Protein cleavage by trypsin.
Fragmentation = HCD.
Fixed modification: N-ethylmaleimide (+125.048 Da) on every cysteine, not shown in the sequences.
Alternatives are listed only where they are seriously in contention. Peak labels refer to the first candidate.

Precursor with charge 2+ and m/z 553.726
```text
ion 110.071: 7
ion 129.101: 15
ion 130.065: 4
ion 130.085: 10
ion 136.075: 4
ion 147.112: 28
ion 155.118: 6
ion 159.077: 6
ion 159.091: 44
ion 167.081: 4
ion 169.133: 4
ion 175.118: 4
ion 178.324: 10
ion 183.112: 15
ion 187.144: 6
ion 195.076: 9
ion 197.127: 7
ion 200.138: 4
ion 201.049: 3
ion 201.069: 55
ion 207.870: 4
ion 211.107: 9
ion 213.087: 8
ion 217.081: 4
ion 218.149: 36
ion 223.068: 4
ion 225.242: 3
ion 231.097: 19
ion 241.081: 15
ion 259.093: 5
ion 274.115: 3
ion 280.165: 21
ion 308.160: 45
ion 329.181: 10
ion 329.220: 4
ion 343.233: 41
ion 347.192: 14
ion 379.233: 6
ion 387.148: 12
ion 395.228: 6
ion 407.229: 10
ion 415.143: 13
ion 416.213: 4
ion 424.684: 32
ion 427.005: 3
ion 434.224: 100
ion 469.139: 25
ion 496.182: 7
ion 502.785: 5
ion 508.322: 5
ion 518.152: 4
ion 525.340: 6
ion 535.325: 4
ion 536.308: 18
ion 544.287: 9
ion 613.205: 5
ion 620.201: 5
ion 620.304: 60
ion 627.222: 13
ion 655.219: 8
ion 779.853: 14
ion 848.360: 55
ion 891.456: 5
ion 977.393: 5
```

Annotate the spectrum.
y1-H2O (129.101) | y1-NH3 (130.085) | y1 (147.112) | imm. W (159.091) | y2-H2O (200.138) | int(SE) (217.081) | y2 (218.149) | a2 (231.097) | b2-H2O (241.081) | b2 (259.093) | y3-H2O (329.181) | y3 (347.192) | int(CW-CO) (387.148) | int(CW) (415.143) | y4-H2O (416.213) | y6++ (424.684) | y4 (434.224) | b3-H2O (469.139) | y5 (620.304) | b4-H2O (655.219) | y6 (848.360)

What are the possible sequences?
EECWSEAK, probability 0.99

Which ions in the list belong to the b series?
b2.

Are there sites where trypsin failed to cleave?
No, none.